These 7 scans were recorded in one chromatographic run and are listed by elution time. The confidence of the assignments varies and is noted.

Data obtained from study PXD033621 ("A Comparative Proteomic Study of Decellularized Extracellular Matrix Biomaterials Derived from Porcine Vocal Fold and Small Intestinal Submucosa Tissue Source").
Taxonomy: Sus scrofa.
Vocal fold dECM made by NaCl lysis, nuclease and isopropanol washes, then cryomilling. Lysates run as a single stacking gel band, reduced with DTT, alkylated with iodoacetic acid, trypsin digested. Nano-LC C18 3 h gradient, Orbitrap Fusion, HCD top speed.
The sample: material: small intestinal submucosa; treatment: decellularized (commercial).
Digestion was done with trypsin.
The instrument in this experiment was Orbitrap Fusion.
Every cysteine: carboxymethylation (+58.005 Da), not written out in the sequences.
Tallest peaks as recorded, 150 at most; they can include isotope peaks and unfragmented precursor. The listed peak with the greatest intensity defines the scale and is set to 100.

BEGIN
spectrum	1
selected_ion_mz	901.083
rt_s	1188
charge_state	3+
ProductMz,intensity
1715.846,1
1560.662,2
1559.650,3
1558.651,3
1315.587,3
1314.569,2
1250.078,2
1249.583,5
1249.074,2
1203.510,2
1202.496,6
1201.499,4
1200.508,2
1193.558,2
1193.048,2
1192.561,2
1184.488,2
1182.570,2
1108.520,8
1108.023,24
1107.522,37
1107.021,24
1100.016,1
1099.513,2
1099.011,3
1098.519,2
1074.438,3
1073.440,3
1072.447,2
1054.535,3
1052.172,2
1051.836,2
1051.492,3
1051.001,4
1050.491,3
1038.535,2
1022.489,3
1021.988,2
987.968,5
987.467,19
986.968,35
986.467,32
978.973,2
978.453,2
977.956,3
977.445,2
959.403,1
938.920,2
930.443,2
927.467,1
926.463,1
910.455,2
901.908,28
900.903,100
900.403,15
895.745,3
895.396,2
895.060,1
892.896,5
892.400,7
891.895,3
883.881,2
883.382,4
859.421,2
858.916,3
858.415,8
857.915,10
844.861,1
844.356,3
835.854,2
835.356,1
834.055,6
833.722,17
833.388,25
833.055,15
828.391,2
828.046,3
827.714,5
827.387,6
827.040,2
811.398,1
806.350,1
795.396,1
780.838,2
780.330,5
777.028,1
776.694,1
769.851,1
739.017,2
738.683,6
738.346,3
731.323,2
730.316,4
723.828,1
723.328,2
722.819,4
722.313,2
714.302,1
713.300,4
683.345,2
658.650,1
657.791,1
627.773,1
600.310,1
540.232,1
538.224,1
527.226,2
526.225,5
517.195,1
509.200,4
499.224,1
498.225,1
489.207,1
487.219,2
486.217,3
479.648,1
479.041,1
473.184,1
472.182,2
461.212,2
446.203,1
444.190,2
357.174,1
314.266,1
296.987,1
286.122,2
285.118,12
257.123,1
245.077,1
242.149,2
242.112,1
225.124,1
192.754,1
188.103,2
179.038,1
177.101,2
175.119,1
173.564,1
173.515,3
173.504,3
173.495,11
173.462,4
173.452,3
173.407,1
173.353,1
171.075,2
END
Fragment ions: y1 at 175.12, y7 at 683.35, y9 at 827.39, y10 at 926.46, y12 at 1054.54, y13 at 1182.57, y19^2 at 857.92, y22^2 at 986.47, y23^2 at 1021.99, y24^2 at 1050.49, y25^2 at 1107.02, y27^2 at 1192.56, y28^2 at 1249.07, y28^3 at 833.06, b5 at 489.21, b8 at 730.32, y22-18^2 at 977.45, y22-17^2 at 977.96, y25-17^2 at 1098.52, b5-17 at 472.18, b8-17 at 713.30, b19-17^2 at 844.36, a2 at 177.10, a5 at 461.21, internal-P(+15.99)GA at 242.11, internal-QGA at 257.12, internal-P(+15.99)GN at 285.12, internal-VGSP(+15.99) at 357.17, internal-P(+15.99)GNP(+15.99)GA at 526.23, internal-P(+15.99)GN 13C at 286.12, b5-17 13C at 473.18, internal-P(+15.99)GNP(+15.99)GA 13C at 527.23, b8-17 13C at 714.30, b8 13C at 731.32, y9 13C at 828.39, y28^3 13C at 833.39, y28^3 13C2 at 833.72, y28^3 13C3 at 834.06, b19-17^2 13C at 844.86, y19^2 13C at 858.42, y19^2 13C2 at 858.92, y19^2 13C3 at 859.42, y10 13C at 927.47, y22-17^2 13C at 978.45, y22^2 13C at 986.97, y22^2 13C2 at 987.47, y22^2 13C3 at 987.97, y23^2 13C at 1022.49, y24^2 13C at 1051.00, y25-17^2 13C at 1099.01, y25-17^2 13C2 at 1099.51, y25-17^2 13C3 at 1100.02, y25^2 13C at 1107.52, y25^2 13C2 at 1108.02, y25^2 13C3 at 1108.52, y28^2 13C at 1249.58, y28^2 13C2 at 1250.08
Best candidate: GFP(+15.99)GNP(+15.99)GAP(+15.99)GSP(+15.99)GPAGHQGAVGSP(+15.99)GP(+15.99)AGPR
Estimated confidence: 15%
Other possibilities: GFP(+15.99)GNP(+15.99)GAP(+15.99)GSP(+15.99)GPAGHQGAVGSP(+15.99)GPAGP(+15.99)R - 15%
The peaks do not settle the modification site.

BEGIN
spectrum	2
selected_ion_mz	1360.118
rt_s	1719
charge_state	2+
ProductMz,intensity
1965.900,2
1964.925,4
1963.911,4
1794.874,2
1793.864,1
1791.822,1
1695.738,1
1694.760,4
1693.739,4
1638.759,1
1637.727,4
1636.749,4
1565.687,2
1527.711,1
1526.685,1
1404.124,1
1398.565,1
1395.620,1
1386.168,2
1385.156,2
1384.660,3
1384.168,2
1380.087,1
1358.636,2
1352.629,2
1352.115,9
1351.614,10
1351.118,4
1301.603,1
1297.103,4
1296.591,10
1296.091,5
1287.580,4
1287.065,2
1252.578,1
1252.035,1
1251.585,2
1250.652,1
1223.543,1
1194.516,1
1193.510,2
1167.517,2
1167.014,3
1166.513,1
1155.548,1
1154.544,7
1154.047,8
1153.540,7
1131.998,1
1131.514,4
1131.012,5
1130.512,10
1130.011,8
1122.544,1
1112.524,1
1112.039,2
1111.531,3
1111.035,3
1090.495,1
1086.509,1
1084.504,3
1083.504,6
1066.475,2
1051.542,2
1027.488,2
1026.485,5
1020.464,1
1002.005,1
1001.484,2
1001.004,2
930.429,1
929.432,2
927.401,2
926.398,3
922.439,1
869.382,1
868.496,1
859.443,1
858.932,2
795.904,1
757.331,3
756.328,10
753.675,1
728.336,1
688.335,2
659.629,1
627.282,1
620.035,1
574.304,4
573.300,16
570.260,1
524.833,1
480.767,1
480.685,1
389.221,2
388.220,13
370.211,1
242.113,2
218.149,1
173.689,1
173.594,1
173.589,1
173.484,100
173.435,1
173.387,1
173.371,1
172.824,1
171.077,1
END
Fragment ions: y2 at 218.15, y4 at 388.22, y6 at 573.30, y7 at 688.34, y10 at 929.43, y11 at 1026.49, y12 at 1083.50, y14 at 1301.60, y20 at 1793.86, y22 at 1963.91, y25^2 at 1153.54, y28^2 at 1296.09, b3 at 242.11, b6 at 570.26, b7 at 627.28, b8 at 756.33, b9 at 869.38, b10 at 926.40, b13 at 1193.51, b17 at 1565.69, b18 at 1636.75, b19 at 1693.74, b26^2 at 1166.51, b29^2 at 1287.07, y4-18 at 370.21, y12-17 at 1066.48, y28-17^2 at 1287.58, a8 at 728.34, precursor-18^2 at 1351.12, precursor-17^2 at 1351.61, internal-P(+15.99)G at 171.08, y4 13C at 389.22, y6 13C at 574.30, b8 13C at 757.33, b10 13C at 927.40, y10 13C at 930.43, y11 13C at 1027.49, y12 13C at 1084.50, y25^2 13C at 1154.05, y25^2 13C2 at 1154.54, b26^2 13C at 1167.01, b26^2 13C2 at 1167.52, b13 13C at 1194.52, y28^2 13C at 1296.59, y28^2 13C2 at 1297.10, precursor-17^2 13C at 1352.12, precursor-17^2 13C2 at 1352.63, y20 13C at 1794.87, y22 13C at 1964.93
Best candidate: GAP(+15.99)GDRGEP(+15.99)GPP(+15.99)GPAGFAGPP(+15.99)GADGQP(+15.99)GAK
Estimated confidence: 35%

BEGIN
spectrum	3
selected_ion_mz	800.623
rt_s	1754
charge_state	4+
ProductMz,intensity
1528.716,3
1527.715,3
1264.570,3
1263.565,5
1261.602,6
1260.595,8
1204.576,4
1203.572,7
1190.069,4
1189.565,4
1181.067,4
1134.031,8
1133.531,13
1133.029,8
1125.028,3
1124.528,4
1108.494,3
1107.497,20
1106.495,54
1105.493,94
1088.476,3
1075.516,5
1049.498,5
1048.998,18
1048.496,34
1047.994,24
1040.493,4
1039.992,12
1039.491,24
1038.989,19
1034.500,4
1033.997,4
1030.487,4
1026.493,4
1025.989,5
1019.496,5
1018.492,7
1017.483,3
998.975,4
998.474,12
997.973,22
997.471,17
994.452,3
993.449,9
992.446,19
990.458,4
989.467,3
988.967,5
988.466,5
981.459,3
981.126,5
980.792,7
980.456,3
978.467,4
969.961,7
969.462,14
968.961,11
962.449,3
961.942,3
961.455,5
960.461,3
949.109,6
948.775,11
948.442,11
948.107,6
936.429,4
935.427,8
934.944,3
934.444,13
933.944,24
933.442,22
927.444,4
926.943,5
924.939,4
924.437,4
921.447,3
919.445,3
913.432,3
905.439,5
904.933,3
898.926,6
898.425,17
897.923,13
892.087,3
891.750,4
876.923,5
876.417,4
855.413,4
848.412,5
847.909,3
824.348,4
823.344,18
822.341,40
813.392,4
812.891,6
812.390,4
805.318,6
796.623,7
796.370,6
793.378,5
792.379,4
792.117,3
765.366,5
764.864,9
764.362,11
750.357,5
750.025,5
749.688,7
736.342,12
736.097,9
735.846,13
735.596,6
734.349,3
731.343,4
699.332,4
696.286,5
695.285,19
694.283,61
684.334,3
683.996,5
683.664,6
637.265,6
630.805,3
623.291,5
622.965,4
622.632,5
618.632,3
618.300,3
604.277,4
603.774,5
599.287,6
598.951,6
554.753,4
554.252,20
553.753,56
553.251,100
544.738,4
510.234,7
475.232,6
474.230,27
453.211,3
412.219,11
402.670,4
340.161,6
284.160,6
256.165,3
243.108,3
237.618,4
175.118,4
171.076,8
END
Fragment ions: no ion series assigned
Best candidate: not identified

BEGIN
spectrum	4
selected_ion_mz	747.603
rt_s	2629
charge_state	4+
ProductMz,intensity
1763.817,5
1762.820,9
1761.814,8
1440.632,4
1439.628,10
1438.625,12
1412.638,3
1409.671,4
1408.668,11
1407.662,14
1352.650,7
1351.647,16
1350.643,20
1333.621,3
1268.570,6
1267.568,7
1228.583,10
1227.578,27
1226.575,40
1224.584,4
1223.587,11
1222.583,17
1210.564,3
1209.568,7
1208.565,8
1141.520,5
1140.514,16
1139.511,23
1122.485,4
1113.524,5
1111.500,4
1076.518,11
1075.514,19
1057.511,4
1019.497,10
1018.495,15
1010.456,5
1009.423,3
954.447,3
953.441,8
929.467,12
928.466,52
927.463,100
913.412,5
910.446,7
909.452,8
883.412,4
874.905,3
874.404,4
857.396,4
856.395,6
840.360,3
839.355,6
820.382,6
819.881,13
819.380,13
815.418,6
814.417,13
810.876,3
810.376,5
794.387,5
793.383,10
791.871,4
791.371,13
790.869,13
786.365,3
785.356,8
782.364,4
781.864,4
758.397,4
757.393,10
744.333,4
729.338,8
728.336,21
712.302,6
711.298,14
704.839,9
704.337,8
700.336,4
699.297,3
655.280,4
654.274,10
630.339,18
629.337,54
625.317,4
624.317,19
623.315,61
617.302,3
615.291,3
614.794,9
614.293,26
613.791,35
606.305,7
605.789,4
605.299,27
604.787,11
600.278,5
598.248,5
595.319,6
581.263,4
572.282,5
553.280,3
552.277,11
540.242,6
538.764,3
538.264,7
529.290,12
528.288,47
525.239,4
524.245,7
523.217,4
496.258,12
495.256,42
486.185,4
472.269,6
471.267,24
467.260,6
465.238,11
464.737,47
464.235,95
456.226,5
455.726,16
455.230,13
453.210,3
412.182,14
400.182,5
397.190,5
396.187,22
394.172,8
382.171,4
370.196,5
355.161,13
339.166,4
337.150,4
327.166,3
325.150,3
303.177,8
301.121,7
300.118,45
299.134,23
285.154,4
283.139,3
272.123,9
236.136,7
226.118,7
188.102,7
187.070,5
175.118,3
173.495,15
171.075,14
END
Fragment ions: y1 at 175.12, y3 at 303.18, y5 at 471.27, y5^2 at 236.14, y6 at 528.29, y7 at 629.34, y8 at 757.39, y9 at 814.42, y10 at 927.46, y10^2 at 464.24, y12 at 1113.52, y13 at 1226.58, y13^2 at 613.79, y15 at 1412.64, y17^2 at 790.87, y18^2 at 819.38, y19^2 at 883.41, b4 at 325.15, b5 at 396.19, b6 at 495.26, b7 at 552.28, b8 at 623.32, b10 at 793.38, b12 at 1018.50, b13 at 1075.51, b14 at 1222.58, b15 at 1350.64, b16 at 1407.66, b20 at 1761.81, y8-18^2 at 370.20, y10-18 at 909.45, y10-18^2 at 455.23, y10-17^2 at 455.73, y13-18 at 1208.57, y13-18^2 at 604.79, y17-18^2 at 781.86, y18-18^2 at 810.38, y19-18^2 at 874.40, b8-18 at 605.30, b13-18 at 1057.51, b15-17 at 1333.62, a6 at 467.26, a8 at 595.32, internal-P(+15.99)G at 171.08, internal-GE at 187.07, internal-PQ at 226.12, internal-GPQ at 283.14, internal-GAVG at 285.15, internal-P(+15.99)GQ at 299.13, internal-GEP(+15.99) at 300.12, internal-TGPA at 327.17, internal-PP(+15.99)GA at 339.17, internal-PAGE at 355.16, internal-P(+15.99)GQT at 400.18, internal-P(+15.99)GPQG at 453.21, internal-P(+15.99)GEP(+15.99)GQ at 598.25, internal-P(+15.99)GPQGF at 600.28, internal-PQGFQG at 615.29, internal-GEP(+15.99) 13C at 301.12, b5 13C at 397.19, y10-17^2 13C at 456.23, y10^2 13C at 464.74, y10^2 13C2 at 465.24, y5 13C at 472.27, b6 13C at 496.26, y6 13C at 529.29, b7 13C at 553.28, b8-18 13C at 606.31, y13^2 13C at 614.29, y13^2 13C2 at 614.79, b8 13C at 624.32, b8 13C2 at 625.32, y7 13C at 630.34, y8 13C at 758.40, y17-18^2 13C at 782.36, y17^2 13C at 791.37, y17^2 13C2 at 791.87, b10 13C at 794.39, y18-18^2 13C at 810.88, y9 13C at 815.42, y18^2 13C at 819.88, y18^2 13C2 at 820.38, y19-18^2 13C at 874.91, y10 13C at 928.47, y10 13C2 at 929.47, b12 13C at 1019.50, b13 13C at 1076.52, y13-18 13C at 1209.57, y13-18 13C2 at 1210.56, b14 13C at 1223.59, b14 13C2 at 1224.58, y13 13C at 1227.58, y13 13C2 at 1228.58, b15 13C at 1351.65, b15 13C2 at 1352.65, b16 13C at 1408.67, b16 13C2 at 1409.67, b20 13C at 1762.82, b20 13C2 at 1763.82
Best candidate: GPP(+15.99)GAVGAP(+15.99)GPQGFQGPAGEP(+15.99)GEP(+15.99)GQTGPAGAR
Estimated confidence: 40%
Other possibilities: GP(+15.99)PGAVGAP(+15.99)GPQGFQGPAGEP(+15.99)GEP(+15.99)GQTGPAGAR - 30%
The peaks do not settle the modification site.

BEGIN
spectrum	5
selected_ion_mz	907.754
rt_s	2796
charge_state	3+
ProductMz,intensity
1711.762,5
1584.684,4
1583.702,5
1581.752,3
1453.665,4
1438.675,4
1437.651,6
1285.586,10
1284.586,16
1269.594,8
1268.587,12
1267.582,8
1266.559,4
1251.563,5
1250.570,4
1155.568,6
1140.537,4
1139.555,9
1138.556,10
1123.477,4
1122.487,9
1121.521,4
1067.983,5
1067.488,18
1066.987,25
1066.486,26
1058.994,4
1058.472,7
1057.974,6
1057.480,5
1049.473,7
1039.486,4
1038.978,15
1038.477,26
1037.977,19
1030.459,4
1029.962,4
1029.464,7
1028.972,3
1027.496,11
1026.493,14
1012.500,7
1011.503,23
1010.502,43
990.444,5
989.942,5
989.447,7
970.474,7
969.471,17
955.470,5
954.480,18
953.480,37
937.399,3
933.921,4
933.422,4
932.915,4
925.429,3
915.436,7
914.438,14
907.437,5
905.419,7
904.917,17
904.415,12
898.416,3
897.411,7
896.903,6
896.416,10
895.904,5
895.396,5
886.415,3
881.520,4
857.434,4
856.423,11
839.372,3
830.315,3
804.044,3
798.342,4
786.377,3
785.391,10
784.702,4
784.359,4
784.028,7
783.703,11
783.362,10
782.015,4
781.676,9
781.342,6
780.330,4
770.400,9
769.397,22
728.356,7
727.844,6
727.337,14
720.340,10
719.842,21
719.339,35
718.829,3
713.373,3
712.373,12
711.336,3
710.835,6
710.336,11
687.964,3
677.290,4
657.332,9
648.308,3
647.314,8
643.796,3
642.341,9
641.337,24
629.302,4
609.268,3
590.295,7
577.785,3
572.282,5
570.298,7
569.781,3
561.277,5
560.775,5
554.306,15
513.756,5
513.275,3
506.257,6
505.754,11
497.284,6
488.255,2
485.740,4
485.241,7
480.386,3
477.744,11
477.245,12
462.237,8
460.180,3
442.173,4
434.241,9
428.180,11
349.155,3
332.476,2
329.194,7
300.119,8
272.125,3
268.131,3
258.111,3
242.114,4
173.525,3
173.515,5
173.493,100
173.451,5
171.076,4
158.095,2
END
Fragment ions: y3 at 329.19, y5 at 497.28, y6 at 554.31, y7 at 641.34, y8 at 712.37, y9 at 769.40, y10 at 856.42, y11 at 953.48, y11^2 at 477.25, y12 at 1010.50, y12^2 at 505.75, y13 at 1138.56, y13^2 at 569.78, y16^2 at 719.34, y20^2 at 904.42, y21^2 at 932.92, y22^2 at 989.45, y23^2 at 1037.98, y24^2 at 1066.49, b4 at 349.16, b5 at 462.24, b6 at 590.30, b7 at 647.31, b10 at 914.44, b12 at 1140.54, b14 at 1284.59, b17 at 1583.70, b18 at 1711.76, y1-17 at 158.10, y13-18^2 at 560.78, y14-17 at 1250.57, y16-18^2 at 710.34, y19-17^2 at 839.37, y23-18^2 at 1028.97, y23-17^2 at 1029.46, y24-18^2 at 1057.48, b6-18 at 572.28, b7-18 at 629.30, b8-17 at 727.34, b10-18 at 896.42, a5 at 434.24, internal-P(+15.99)G at 171.08, internal-GPS at 242.11, internal-EQ at 258.11, internal-GPP(+15.99) at 268.13, internal-P(+15.99)GE at 300.12, internal-P(+15.99)GEQ at 428.18, y11^2 13C at 477.74, y12^2 13C at 506.26, y13-18^2 13C at 561.28, y7 13C at 642.34, y16-18^2 13C at 710.84, y16-18^2 13C2 at 711.34, y8 13C at 713.37, y16^2 13C at 719.84, y16^2 13C2 at 720.34, y9 13C at 770.40, y10 13C at 857.43, b10-18 13C at 897.41, b10-18 13C2 at 898.42, y20^2 13C at 904.92, y20^2 13C2 at 905.42, b10 13C at 915.44, y21^2 13C at 933.42, y21^2 13C2 at 933.92, y11 13C at 954.48, y22^2 13C at 989.94, y22^2 13C2 at 990.44, y12 13C at 1011.50, y12 13C2 at 1012.50, y23-17^2 13C at 1029.96, y23-17^2 13C2 at 1030.46, y23^2 13C at 1038.48, y23^2 13C2 at 1038.98, y23^2 13C3 at 1039.49, y24-18^2 13C at 1057.97, y24-18^2 13C2 at 1058.47, y24^2 13C at 1066.99, y24^2 13C2 at 1067.49, y24^2 13C3 at 1067.98, y13 13C at 1139.56, y14-17 13C at 1251.56, b14 13C at 1285.59
Best candidate: GFSGLQGPP(+15.99)GP(+15.99)P(+15.99)GSP(+15.99)GEQGPSGASGPAGPR
Estimated confidence: 75%

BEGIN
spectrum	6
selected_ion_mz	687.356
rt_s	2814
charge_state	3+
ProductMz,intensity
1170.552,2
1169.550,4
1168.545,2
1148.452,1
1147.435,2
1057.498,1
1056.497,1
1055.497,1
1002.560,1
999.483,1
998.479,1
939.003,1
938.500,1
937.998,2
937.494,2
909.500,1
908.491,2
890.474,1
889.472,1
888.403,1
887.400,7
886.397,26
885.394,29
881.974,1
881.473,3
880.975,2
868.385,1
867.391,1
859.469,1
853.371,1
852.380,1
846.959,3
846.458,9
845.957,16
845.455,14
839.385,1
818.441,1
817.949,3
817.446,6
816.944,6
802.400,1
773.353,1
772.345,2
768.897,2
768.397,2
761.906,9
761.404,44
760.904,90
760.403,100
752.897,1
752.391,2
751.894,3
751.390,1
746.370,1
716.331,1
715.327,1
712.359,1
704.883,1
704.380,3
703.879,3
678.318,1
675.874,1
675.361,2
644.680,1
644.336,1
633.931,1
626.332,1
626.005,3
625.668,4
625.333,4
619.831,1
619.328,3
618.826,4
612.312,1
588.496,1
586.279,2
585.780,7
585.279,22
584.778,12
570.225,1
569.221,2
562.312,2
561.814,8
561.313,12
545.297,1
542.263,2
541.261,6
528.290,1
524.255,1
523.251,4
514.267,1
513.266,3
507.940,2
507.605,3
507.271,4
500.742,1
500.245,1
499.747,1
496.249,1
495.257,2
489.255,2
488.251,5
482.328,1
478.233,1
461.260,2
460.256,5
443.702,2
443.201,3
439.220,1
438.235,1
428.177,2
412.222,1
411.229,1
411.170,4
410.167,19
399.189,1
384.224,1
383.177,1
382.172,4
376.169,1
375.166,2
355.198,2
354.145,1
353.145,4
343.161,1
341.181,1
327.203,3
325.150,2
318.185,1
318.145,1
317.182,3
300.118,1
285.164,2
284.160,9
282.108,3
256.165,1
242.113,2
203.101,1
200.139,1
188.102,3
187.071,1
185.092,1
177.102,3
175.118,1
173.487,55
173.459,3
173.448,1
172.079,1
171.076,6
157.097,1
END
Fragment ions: y1 at 175.12, y6 at 528.29, y10 at 908.49, y12^2 at 561.31, y13^2 at 618.83, y14^2 at 675.36, y15^2 at 703.88, y16^2 at 760.40, y17^2 at 816.94, y18^2 at 845.46, y19^2 at 880.98, y20^2 at 937.49, y20^3 at 625.33, b2 at 187.07, b3 at 300.12, b5 at 428.18, b6 at 541.26, y16-18^2 at 751.39, y16-17^2 at 751.89, b3-18 at 282.11, b4-18 at 353.15, b5-18 at 410.17, b6-18 at 523.25, a6 at 513.27, internal-P(+15.99)A-28 at 157.10, internal-GP(+15.99) at 171.08, internal-P(+15.99)A at 185.09, internal-GP(+15.99)A at 242.11, internal-GLP(+15.99) at 284.16, internal-GLP(+15.99)G at 341.18, internal-GIDG at 343.16, internal-P(+15.99)AGL at 355.20, internal-P(+15.99)GID at 399.19, internal-P(+15.99)GPIG at 438.24, internal-P(+15.99)GIDGR at 612.31, internal-GP(+15.99) 13C at 172.08, internal-GLP(+15.99) 13C at 285.16, b4-18 13C at 354.15, b5-18 13C at 411.17, a6 13C at 514.27, b6-18 13C at 524.26, b6 13C at 542.26, y12^2 13C at 561.81, y12^2 13C2 at 562.31, y13^2 13C at 619.33, y13^2 13C2 at 619.83, y20^3 13C at 625.67, y20^3 13C2 at 626.01, y15^2 13C at 704.38, y15^2 13C2 at 704.88, y16-17^2 13C at 752.39, y16-17^2 13C2 at 752.90, y16^2 13C at 760.90, y16^2 13C2 at 761.40, y16^2 13C3 at 761.91, y17^2 13C at 817.45, y17^2 13C2 at 817.95, y18^2 13C at 845.96, y18^2 13C2 at 846.46, y18^2 13C3 at 846.96, y19^2 13C at 881.47, y19^2 13C2 at 881.97, y10 13C at 909.50, y20^2 13C at 938.00, y20^2 13C2 at 938.50, y20^2 13C3 at 939.00
Best candidate: EGP(+15.99)AGLP(+15.99)GIDGRP(+15.99)GPIGPAGAR
Estimated confidence: 35%

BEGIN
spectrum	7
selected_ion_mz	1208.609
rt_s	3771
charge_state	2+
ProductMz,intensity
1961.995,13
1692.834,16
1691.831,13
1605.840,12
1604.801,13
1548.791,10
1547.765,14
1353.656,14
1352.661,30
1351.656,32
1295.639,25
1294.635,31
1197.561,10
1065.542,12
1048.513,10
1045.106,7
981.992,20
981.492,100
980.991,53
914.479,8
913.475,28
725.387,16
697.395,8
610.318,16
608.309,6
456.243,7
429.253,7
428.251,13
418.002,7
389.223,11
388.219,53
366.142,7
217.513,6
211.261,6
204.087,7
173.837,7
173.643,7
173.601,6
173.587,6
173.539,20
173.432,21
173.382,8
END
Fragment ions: y4 at 388.22, y10 at 913.48, y14 at 1294.64, y15 at 1351.66, y17 at 1547.77, y18 at 1604.80, y19 at 1691.83, y22^2 at 980.99, b5 at 456.24, b8 at 725.39, b12 at 1065.54, b7-18 at 608.31, a5 at 428.25, y4 13C at 389.22, a5 13C at 429.25, y10 13C at 914.48, y22^2 13C at 981.49, y22^2 13C2 at 981.99, y14 13C at 1295.64, y15 13C at 1352.66, y15 13C2 at 1353.66, y19 13C at 1692.83
Best candidate: GEVGLP(+15.99)GVSGPVGPP(+15.99)GNP(+15.99)GANGLP(+15.99)GAK
Estimated confidence: 35%